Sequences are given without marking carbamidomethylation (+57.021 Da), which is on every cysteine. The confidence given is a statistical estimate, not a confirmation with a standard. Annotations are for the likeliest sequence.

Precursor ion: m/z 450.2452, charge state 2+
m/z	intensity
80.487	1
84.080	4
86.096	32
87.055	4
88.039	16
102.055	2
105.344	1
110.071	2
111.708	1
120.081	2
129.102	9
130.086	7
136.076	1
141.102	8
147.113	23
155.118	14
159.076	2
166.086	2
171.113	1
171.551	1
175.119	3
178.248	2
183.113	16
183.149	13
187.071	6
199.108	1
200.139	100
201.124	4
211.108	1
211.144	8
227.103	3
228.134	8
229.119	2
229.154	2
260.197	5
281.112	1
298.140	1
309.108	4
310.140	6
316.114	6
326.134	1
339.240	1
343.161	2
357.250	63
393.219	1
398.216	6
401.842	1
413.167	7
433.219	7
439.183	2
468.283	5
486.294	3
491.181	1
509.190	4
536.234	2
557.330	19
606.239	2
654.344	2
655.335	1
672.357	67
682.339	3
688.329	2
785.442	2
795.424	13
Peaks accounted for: 147.113 y1+; 260.197 y2+; 357.250 y3+; 486.294 y4+; 557.330 y5+; 672.357 y6+; 785.442 y7+; 228.134 b2+; 343.161 b3+; 129.102 y1-H2O+; 130.086 y1-NH3+; 339.240 y3-H2O+; 468.283 y4-H2O+; 654.344 y6-H2O+; 655.335 y6-NH3+; 211.108 b2-NH3+; 326.134 b3-NH3+; 87.055 a1+; 200.139 a2+; 159.076 int(DA-CO); 183.149 int(PI-CO); 187.071 int(DA); 199.108 int(EP-CO); 201.124 int(ID-CO); 211.144 int(PI); 227.103 int(EP); 229.119 int(ID); 298.140 int(AEP); 316.114 int(DAE); 413.167 int(DAEP); 84.080 imm(K-NH3); 86.096 imm(L/I); 88.039 imm(D); 102.055 imm(E)
Likeliest peptide: NIDAEPIK (almost certain, 99%)
Chemical formula: C39H66N10O14; Precursor neutral mass: 898.476 Da; Residues whose order the peaks leave open: none

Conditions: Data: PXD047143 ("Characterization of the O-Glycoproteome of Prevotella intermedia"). The sample analysed here came from Prevotella intermedia ATCC 25611 = DSM 20706. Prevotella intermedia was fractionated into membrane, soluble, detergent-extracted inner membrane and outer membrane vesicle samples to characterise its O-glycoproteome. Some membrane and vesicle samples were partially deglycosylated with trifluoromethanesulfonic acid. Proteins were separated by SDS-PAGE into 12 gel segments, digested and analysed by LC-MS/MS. Sample details: strain: ATCC 25611. Digested with trypsin. The experiment used Orbitrap Fusion Lumos as its mass spectrometer.